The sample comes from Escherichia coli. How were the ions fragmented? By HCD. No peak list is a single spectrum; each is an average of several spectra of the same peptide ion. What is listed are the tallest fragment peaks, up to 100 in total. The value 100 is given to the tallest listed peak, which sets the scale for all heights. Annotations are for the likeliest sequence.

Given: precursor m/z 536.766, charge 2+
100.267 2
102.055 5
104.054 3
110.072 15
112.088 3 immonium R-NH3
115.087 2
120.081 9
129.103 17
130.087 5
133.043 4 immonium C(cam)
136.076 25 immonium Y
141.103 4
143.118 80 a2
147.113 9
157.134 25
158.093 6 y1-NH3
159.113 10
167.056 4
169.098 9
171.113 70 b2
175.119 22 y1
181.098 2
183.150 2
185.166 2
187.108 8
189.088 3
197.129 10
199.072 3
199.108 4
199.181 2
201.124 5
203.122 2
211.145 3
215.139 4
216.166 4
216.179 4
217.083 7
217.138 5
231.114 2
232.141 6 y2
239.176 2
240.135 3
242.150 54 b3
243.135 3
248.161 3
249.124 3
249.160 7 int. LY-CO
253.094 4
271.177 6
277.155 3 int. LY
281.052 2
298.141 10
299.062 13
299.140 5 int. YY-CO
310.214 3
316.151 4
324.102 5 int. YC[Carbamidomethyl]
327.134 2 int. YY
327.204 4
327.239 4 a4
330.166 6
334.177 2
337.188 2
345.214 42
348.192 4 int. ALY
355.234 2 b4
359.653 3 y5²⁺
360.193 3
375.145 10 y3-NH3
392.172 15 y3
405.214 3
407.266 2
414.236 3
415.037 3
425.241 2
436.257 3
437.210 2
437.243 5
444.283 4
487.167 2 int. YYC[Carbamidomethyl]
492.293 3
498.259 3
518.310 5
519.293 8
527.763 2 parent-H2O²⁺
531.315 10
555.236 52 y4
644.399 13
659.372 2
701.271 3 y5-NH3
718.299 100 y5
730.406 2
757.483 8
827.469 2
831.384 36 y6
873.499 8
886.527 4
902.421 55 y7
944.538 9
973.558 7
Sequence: GIALYYC[Carbamidomethyl]GR (confidence 99%)
Mods: carbamidomethylation on C7; Chemical formula: C48H73N13O13S; Calculated mass: 1071.5172 Da; Matched intensity: 58%; Bonds covered: 7 of 8; Residues whose order the peaks leave open: G1-I2